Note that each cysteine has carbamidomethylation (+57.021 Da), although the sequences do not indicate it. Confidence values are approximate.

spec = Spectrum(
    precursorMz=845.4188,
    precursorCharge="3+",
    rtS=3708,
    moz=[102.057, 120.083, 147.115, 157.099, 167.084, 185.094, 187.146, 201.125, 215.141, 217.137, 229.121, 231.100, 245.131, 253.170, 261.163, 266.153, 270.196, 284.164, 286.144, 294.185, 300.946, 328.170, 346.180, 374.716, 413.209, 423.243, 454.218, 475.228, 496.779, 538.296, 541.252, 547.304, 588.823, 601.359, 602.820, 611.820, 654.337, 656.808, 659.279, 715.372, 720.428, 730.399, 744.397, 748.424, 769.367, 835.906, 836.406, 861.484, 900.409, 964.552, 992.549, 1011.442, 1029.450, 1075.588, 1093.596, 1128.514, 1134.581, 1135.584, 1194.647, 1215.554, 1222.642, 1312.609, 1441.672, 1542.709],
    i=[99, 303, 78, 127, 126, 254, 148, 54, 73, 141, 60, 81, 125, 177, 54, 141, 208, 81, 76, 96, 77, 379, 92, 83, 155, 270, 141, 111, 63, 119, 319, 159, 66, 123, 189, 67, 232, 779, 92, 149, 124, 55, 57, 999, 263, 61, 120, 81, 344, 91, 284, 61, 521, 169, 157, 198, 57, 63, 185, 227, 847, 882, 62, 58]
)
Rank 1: LRPSFFPFTEPSVEMDISCFK
Confidence in the match: secure
Alternative assignments: none close
Modifications: only the fixed ones
Chemical formula: C117H172N26O33S2
Monoisotopic mass: 2533.2022 Da
Backbone bonds with an ion: 17 of 20
Source protein: Phenylalanine--tRNA ligase alpha subunit (pheS, A0A1D2K9T7)
Residues: 249-269
Species: Brochothrix thermosphacta
Observed mass: 2533.235 Da
Order not fixed by the main ion series: L1-R2, P3-F5
Fragment assignments:
- y1, 147.115
- y2, 294.185
- y3, 454.218
- y4, 541.252
- y5, 654.337
- y6, 769.367
- y7, 900.409
- y8, 1029.450
- y9, 1128.514
- y10, 1215.554
- y11, 1312.609
- y11(2+), 656.808
- y13, 1542.709
- b2, 270.196
- b5, 601.359
- b6, 748.424
- b6(2+), 374.716
- b7(2+), 423.243
- b8, 992.549
- b8(2+), 496.779
- b9, 1093.596
- b9(2+), 547.304
- b10, 1222.642
- b10(2+), 611.820
- y8-H2O, 1011.442
- b2-NH3, 253.170
- b9-H2O, 1075.588
- b9-H2O(2+), 538.296
- b10-H2O(2+), 602.820
- b13-H2O(2+), 744.397
- a6, 720.428
- a8, 964.552
- a10, 1194.647
- internal-PS-CO, 157.099
- internal-PS-H2O, 167.084
- internal-PS, 185.094
- internal-IS, 201.125
- internal-FP-CO, 217.137
- internal-VE, 229.121
- internal-TE, 231.100
- internal-FP, 245.131
- internal-PSV-H2O, 266.153
- internal-PSV, 284.164
- internal-PFT-H2O, 328.170
- internal-PFT, 346.180
- internal-EPSV, 413.209
- internal-PFTE, 475.228
- internal-PSVEMD, 659.279
- immonium E, 102.057
- immonium F, 120.083

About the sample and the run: The enzyme used for digestion was trypsin. Precursors were fragmented using HCD; instrument: Q Exactive HF-X.